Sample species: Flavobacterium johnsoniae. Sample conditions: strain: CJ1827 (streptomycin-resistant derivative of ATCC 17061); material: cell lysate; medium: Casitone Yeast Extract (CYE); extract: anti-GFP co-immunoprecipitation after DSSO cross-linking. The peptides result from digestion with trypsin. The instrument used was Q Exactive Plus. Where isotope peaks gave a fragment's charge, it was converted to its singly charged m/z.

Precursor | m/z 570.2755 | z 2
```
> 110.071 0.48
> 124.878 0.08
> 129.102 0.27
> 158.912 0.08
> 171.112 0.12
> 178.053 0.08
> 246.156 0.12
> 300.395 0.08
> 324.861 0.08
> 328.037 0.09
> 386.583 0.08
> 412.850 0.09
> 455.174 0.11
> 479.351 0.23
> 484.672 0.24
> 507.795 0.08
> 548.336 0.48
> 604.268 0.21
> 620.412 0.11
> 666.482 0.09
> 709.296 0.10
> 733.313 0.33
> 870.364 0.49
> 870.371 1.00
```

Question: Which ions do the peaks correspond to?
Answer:
246.156	y2
604.268	y5
733.313	y6
870.371	y7
171.112	b2
110.071	imm H

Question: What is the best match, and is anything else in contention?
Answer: GLVHENDEAR, 0.99

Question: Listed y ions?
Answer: y2, y5, y6 and y7.